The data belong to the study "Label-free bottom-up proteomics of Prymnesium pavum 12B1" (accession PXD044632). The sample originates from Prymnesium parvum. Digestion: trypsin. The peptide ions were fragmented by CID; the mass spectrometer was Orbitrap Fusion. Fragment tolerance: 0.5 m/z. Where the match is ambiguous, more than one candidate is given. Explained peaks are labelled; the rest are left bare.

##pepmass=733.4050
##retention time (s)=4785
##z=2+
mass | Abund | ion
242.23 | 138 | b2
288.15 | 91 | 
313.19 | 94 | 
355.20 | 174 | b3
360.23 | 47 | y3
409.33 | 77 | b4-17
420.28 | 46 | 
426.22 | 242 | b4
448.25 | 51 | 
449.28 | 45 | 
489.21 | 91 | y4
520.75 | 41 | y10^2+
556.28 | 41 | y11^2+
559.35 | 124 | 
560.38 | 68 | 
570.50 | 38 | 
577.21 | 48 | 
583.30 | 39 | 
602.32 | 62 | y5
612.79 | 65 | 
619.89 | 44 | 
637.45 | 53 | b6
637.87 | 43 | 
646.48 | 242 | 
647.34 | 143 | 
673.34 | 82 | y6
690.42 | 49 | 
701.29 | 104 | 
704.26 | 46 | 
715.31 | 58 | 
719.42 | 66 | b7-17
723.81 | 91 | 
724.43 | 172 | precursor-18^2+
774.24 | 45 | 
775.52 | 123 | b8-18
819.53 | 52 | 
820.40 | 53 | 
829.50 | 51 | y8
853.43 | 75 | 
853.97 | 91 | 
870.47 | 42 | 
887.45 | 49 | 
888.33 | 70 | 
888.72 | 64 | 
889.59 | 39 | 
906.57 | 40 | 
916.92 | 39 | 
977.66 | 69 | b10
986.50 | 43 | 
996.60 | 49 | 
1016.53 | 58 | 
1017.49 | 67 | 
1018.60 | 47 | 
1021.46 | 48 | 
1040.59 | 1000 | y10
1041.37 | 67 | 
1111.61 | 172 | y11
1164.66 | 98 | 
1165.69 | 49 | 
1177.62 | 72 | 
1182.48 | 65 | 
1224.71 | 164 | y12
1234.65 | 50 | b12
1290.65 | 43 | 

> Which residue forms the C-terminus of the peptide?
It is arginine (R).

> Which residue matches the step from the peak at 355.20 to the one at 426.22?
The two peaks differ by 71.02; this matches alanine (A), residue mass 71.04.

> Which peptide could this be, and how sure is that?
LQLAPNVGAIEQGR (near certain)

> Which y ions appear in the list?
y3, y4, y5, y6, y8, y10, y11 and y12.